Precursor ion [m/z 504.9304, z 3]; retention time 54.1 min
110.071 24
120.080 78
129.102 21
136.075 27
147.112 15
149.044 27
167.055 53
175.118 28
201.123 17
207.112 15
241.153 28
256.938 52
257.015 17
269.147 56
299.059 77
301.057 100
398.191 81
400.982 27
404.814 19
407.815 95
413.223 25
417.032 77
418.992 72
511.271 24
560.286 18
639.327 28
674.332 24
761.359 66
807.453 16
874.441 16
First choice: [Delta:H(2)C(2)]-LEELQISNFTHR - 90%
Modifications: an acetaldehyde adduct on the N-terminus; Monoisotopic mass: 1511.7732 Da; Error: -2.6 ppm; Cleavages seen: 9 of 11; Neutral mass: 1511.769 Da; Residues whose order the peaks leave open: L1-E2, T10-H11
Labelled peaks:
110.071 24 imm(H)
120.080 78 imm(F)
129.102 21 none
136.075 27 none
147.112 15 none
149.044 27 none
167.055 53 none
175.118 28 y1
201.123 17 IS internal
207.112 15 y3²⁺
241.153 28 a2
256.938 52 none
257.015 17 none
269.147 56 b2
299.059 77 none
301.057 100 none
398.191 81 b3
400.982 27 none
404.814 19 none
407.815 95 none
413.223 25 y3
417.032 77 none
418.992 72 none
511.271 24 b4
560.286 18 y4
639.327 28 b5
674.332 24 y5
761.359 66 y6
807.453 16 none
874.441 16 y7

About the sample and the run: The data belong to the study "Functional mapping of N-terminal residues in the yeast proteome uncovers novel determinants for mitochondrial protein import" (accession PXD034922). Organism: Saccharomyces cerevisiae. Sample conditions: strain: BY4741; material: cells; genotype: ARD1-protein A tagged; treatment: bait Ard1p (NatA); extract: IgG affinity purification of translating ribosomes (sel-TRAP). Proteins were digested with trypsin. Fragmentation: HCD; instrument: Q Exactive.